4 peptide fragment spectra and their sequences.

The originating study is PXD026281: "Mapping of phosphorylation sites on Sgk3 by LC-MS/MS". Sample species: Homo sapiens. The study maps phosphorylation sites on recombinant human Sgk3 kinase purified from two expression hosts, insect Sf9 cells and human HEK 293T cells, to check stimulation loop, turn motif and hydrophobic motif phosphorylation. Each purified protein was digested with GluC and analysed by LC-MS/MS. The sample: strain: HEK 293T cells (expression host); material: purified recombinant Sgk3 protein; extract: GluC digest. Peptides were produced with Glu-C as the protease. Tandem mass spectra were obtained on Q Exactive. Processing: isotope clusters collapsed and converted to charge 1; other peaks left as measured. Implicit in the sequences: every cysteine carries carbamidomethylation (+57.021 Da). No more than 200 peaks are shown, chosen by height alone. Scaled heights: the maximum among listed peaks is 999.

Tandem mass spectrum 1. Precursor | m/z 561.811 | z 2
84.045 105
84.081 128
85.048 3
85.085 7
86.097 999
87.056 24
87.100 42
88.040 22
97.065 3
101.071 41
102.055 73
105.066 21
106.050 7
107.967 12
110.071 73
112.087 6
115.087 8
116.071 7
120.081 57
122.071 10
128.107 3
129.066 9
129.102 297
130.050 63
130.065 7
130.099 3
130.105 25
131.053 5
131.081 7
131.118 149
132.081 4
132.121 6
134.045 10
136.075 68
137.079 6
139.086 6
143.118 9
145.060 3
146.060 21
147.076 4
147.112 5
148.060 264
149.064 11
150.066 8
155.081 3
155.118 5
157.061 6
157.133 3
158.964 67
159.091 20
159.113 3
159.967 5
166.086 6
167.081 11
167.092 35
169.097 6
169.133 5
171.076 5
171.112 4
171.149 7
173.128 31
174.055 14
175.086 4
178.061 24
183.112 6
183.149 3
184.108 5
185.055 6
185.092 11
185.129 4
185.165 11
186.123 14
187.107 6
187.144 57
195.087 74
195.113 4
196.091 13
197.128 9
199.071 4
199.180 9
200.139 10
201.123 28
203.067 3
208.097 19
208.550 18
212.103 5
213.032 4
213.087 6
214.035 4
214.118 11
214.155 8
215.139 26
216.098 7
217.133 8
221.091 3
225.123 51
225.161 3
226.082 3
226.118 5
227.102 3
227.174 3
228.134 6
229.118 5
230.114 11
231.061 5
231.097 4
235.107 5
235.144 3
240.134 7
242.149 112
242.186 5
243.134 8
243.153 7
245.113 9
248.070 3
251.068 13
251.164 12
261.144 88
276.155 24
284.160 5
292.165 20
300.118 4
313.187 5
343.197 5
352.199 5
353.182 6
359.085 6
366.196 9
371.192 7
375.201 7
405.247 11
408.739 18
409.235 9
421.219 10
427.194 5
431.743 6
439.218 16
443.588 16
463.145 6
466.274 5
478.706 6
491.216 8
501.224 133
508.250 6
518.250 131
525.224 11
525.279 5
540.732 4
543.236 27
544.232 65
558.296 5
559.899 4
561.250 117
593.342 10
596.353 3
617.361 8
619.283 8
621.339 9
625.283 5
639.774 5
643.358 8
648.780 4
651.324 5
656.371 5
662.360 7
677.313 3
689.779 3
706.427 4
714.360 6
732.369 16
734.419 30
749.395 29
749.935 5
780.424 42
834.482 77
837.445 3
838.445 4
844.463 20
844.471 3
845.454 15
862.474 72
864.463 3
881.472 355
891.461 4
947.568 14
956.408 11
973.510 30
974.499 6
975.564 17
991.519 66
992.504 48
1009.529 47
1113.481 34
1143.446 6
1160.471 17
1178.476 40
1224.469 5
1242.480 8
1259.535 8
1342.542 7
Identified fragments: 148.060 = y(1) | 261.144 = y(2) | 617.361 = y(5) | 780.424 = y(6) | 881.472 = y(7) | 1009.529 = y(8) | 242.149 = b(2) | 343.197 = b(3) | 662.360 = b(5) | 749.395 = b(6) | 375.201 = b(6)++ | 862.474 = b(7) | 431.743 = b(7)++ | 975.564 = b(8) | 130.050 = y(1)-H2O | 243.134 = y(2)-H2O | 991.519 = y(8)-H2O | 992.504 = y(8)-NH3 | 225.123 = b(2)-NH3 | 732.369 = b(6)-NH3 | 366.196 = b(6)-H2O++ | 844.463 = b(7)-H2O | 845.454 = b(7)-NH3 | 214.155 = a(2) | 834.482 = a(7) | 947.568 = a(8) | 173.128 = int(SL-CO) | 183.112 = int(SL-H2O) | 199.180 = int(LL-CO) | 201.123 = int(SL) | 212.103 = int(QT-H2O) | 227.174 = int(LL) | 230.114 = int(QT) | 421.219 = int(TYR) | 508.250 = int(TYRS) | 84.045 = imm(E-H2O) | 86.097 = imm(L/I) | 101.071 = imm(Q) | 102.055 = imm(E) | 112.087 = imm(R-NH3) | 136.075 = imm(Y) | 85.048 = imm(E-H2O) isotope | 87.100 = imm(L/I) isotope | 137.079 = imm(Y) isotope | 149.064 = y(1) isotope | 243.153 = b(2) isotope
Interpretation: IQTYRSLLE [99%]
Species: Homo sapiens

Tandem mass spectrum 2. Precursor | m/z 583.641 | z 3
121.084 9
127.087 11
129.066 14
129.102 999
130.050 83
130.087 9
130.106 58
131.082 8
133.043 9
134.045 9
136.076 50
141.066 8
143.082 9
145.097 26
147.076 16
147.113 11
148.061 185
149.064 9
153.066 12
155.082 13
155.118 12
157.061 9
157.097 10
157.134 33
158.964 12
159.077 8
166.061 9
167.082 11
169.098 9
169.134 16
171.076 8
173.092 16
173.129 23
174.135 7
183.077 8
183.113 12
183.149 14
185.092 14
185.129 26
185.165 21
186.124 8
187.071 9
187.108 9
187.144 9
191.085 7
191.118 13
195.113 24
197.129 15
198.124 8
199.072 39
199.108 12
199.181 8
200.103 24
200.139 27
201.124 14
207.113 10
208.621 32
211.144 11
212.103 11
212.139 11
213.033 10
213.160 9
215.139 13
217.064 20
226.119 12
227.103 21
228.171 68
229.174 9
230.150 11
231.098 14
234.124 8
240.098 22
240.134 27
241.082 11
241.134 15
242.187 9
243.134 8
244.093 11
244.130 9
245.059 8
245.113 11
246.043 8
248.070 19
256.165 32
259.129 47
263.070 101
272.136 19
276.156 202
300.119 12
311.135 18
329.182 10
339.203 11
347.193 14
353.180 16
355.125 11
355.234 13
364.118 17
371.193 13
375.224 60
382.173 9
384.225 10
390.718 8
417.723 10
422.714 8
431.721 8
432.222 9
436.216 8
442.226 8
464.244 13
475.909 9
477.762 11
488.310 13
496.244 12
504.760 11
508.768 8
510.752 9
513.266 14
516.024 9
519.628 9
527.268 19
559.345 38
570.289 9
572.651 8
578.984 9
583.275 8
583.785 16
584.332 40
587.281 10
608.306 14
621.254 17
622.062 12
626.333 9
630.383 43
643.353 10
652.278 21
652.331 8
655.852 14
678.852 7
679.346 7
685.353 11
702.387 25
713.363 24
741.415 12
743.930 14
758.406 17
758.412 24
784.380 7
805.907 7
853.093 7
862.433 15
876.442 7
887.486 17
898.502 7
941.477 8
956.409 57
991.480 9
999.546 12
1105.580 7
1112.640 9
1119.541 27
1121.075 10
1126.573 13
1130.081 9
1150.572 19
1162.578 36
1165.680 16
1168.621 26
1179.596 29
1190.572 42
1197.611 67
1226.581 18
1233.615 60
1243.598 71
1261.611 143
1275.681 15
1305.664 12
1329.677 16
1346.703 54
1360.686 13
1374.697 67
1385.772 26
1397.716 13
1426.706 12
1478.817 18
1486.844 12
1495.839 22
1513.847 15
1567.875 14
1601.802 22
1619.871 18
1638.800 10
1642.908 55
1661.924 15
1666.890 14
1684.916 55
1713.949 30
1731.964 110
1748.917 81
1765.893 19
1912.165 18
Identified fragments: 148.061 = y(1) | 276.156 = y(2) | 375.224 = y(3) | 488.310 = y(4) | 559.345 = y(5) | 630.383 = y(6) | 887.486 = y(8) | 1486.844 = y(13) | 743.930 = y(13)++ | 263.070 = b(2) | 364.118 = b(3) | 621.254 = b(5) | 311.135 = b(5)++ | 862.433 = b(7) | 431.721 = b(7)++ | 991.480 = b(8) | 496.244 = b(8)++ | 1119.541 = b(9) | 1190.572 = b(10) | 1261.611 = b(11) | 1374.697 = b(12) | 130.050 = y(1)-H2O | 259.129 = y(2)-NH3 | 741.415 = y(7)-NH3 | 199.072 = b(2)-CH4SO | 245.059 = b(2)-H2O | 300.119 = b(3)-CH4SO | 685.353 = b(6)-CH4SO | 422.714 = b(7)-H2O++ | 1126.573 = b(10)-CH4SO | 587.281 = b(10)-NH3++ | 1197.611 = b(11)-CH4SO | 1243.598 = b(11)-H2O | 678.852 = b(12)-H2O++ | 1162.578 = a(10) | 1233.615 = a(11) | 1346.703 = a(12) | 1748.917 = p | 256.165 = int(AAI) | 353.180 = int(LEQ-H2O) | 355.234 = int(AAIV) | 371.193 = int(LEQ) | 384.225 = int(QAAI) | 149.064 = y(1) isotope
Interpretation: M(ox)DTKEKLEQAAIVKE [99%]
Species: Homo sapiens

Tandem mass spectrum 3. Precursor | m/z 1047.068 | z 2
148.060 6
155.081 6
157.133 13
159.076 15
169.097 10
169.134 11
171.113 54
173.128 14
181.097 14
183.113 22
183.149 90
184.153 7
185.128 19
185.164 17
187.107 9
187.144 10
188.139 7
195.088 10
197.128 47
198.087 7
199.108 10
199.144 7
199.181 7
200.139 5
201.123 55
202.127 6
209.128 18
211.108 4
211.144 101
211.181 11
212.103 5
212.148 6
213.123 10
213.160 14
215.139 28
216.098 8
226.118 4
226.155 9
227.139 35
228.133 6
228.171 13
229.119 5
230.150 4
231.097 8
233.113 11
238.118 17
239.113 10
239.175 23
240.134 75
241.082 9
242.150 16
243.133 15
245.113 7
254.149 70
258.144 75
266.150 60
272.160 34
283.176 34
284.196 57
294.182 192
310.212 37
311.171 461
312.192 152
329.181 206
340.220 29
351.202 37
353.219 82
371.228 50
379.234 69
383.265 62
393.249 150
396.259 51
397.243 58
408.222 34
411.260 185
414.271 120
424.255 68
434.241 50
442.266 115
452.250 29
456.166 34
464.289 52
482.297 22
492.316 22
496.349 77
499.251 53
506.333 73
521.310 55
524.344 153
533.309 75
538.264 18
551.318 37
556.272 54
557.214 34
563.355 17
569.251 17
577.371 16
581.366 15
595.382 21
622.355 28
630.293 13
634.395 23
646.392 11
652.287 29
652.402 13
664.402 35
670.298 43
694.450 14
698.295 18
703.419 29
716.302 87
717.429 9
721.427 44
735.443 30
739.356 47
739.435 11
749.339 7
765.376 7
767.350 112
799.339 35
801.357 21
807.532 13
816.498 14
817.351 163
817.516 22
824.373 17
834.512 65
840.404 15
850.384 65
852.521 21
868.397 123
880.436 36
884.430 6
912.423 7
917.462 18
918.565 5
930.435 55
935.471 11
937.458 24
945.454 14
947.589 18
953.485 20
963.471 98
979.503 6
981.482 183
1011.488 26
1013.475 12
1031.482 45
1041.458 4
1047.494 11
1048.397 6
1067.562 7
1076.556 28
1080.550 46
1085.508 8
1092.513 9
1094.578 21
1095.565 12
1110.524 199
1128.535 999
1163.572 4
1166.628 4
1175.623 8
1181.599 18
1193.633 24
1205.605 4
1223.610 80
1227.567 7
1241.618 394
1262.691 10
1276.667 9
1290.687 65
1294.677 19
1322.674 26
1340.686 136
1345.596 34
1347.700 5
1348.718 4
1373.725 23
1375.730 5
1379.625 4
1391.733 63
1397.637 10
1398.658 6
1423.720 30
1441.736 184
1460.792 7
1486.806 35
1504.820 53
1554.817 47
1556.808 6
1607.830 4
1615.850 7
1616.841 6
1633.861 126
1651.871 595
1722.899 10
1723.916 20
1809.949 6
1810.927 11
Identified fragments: 148.060 = y(1) | 499.251 = y(4) | 556.272 = y(5) | 716.302 = y(6) | 817.351 = y(7) | 930.435 = y(8) | 1031.482 = y(9) | 1128.535 = y(10) | 1241.618 = y(11) | 1340.686 = y(12) | 1441.736 = y(13) | 1554.817 = y(14) | 1651.871 = y(15) | 1722.899 = y(16) | 1809.949 = y(17) | 171.113 = b(2) | 284.196 = b(3) | 371.228 = b(4) | 442.266 = b(5) | 652.402 = b(7) | 852.521 = b(9) | 243.133 = y(2)-H2O | 538.264 = y(5)-H2O | 698.295 = y(6)-H2O | 799.339 = y(7)-H2O | 912.423 = y(8)-H2O | 1013.475 = y(9)-H2O | 1110.524 = y(10)-H2O | 1223.610 = y(11)-H2O | 1322.674 = y(12)-H2O | 1423.720 = y(13)-H2O | 1633.861 = y(15)-H2O | 353.219 = b(4)-H2O | 424.255 = b(5)-H2O | 521.310 = b(6)-H2O | 634.395 = b(7)-H2O | 735.443 = b(8)-H2O | 834.512 = b(9)-H2O | 947.589 = b(10)-H2O | 414.271 = a(5) | 159.076 = int(SA) | 169.097 = int(AP) | 173.128 = int(LS-CO) | 181.097 = int(PT-H2O) | 183.113 = int(LS-H2O) | 183.149 = int(PL-CO) | 185.164 = int(VL-CO) | 187.144 = int(LT-CO) | 195.088 = int(GH) | 197.128 = int(LT-H2O) | 199.108 = int(PT) | 201.123 = int(LS) | 211.144 = int(PL) | 213.160 = int(VL) | 215.139 = int(LT) | 239.113 = int(HT) | 240.134 = int(GLS-H2O) | 254.149 = int(LSA-H2O) | 258.144 = int(GLS) | 272.160 = int(LSA) | 294.182 = int(PLT-H2O) | 310.212 = int(VLP) | 312.192 = int(PLT) | 329.181 = int(GLSA) | 411.260 = int(PLTV) | 456.166 = int(TCGH) | 524.344 = int(PLTVL) | 630.293 = int(PTITCG) | 184.153 = int(PL-CO) isotope | 202.127 = int(LS) isotope | 212.148 = int(PL) isotope | 1723.916 = y(16) isotope
Interpretation: LGLSAPLTVLPTITCGHTIE [99%]
Species: Homo sapiens

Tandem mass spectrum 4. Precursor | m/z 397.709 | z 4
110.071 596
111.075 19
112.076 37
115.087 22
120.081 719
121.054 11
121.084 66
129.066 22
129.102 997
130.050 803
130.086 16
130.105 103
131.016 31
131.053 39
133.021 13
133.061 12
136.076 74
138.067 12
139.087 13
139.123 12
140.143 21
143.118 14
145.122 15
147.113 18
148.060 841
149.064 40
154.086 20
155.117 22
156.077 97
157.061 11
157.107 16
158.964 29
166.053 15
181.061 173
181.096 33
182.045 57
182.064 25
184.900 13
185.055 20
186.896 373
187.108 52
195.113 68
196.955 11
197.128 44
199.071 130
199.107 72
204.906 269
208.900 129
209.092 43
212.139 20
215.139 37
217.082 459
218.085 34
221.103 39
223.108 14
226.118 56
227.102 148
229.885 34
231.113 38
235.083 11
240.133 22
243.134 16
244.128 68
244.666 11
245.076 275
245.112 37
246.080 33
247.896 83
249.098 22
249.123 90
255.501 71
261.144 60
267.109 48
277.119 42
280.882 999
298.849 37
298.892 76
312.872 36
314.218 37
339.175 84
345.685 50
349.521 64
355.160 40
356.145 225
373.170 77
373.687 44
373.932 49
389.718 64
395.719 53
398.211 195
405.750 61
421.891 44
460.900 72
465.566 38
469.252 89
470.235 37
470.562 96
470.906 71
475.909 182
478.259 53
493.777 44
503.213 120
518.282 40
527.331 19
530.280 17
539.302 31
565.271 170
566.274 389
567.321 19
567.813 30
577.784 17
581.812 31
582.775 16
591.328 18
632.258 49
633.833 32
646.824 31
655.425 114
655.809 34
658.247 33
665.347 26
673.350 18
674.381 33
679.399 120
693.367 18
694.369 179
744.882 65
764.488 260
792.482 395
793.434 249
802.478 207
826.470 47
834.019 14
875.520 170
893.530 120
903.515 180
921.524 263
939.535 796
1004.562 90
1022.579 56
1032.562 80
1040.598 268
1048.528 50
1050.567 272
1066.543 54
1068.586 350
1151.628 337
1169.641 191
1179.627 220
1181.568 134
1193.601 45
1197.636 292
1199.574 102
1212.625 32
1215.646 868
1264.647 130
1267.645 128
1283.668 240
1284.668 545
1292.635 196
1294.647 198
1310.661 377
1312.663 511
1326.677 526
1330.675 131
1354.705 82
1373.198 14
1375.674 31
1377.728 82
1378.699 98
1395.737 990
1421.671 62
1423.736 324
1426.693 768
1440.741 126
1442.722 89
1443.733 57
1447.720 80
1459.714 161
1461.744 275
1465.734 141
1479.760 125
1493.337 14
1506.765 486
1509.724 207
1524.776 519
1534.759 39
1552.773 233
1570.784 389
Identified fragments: 148.060 = y(1) | 261.144 = y(2) | 518.282 = y(4) | 674.381 = y(5) | 802.478 = y(6) | 939.535 = y(7) | 1068.586 = y(8) | 1215.646 = y(9) | 1459.714 = y(11) | 244.128 = b(2) | 373.170 = b(3) | 130.050 = y(1)-H2O | 243.134 = y(2)-H2O | 921.524 = y(7)-H2O | 1050.567 = y(8)-H2O | 1197.636 = y(9)-H2O | 1326.677 = y(10)-H2O | 226.118 = b(2)-H2O | 227.102 = b(2)-NH3 | 355.160 = b(3)-H2O | 356.145 = b(3)-NH3 | 503.213 = b(4)-NH3 | 632.258 = b(5)-NH3 | 1423.736 = b(11)-NH3 | 527.331 = int(RKEL) | 110.071 = imm(H) | 120.081 = imm(F) | 111.075 = imm(H) isotope | 121.084 = imm(F) isotope | 149.064 = y(1) isotope
Interpretation: KDEFEHKRKELE [99%]
Species: Homo sapiens